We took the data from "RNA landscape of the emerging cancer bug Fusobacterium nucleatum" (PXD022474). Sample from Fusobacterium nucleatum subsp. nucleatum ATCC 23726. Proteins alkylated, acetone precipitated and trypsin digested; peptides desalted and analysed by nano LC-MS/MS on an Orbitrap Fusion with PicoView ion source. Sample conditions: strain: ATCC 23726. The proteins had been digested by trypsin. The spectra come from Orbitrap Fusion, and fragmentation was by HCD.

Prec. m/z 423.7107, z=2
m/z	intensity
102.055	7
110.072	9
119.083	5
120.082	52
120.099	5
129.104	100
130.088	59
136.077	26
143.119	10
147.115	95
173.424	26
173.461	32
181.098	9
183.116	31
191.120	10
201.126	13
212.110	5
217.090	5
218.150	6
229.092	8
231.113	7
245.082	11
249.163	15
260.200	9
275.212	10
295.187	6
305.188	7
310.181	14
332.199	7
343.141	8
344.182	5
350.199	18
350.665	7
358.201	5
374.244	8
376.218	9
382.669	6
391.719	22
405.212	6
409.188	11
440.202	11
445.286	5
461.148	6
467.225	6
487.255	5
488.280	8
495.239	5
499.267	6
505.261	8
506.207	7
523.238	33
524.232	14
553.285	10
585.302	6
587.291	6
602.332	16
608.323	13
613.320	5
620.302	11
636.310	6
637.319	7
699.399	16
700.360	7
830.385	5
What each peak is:
129.104 → y1-H2O
147.115 → y1
130.088 → y1-NH3
391.719 → precursor-CH4SO++
350.199 → y6++
602.332 → y5
409.188 → b4-CH4SO
181.098 → b2-CH4SO
260.200 → y2
343.141 → internal-NNN
374.244 → y3
585.302 → y5-NH3
Possible identities: {"M[+15.9949]PNNNIK": "99%"}
Modifications: oxidation on M1
Chemical formula: C34H59N11O12S
Theoretical neutral mass: 845.4065 Da
Precursor error: +0.4 ppm
Intensity explained: 39%
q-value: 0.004
Organism: Fusobacterium nucleatum
Observed mass: 845.407 Da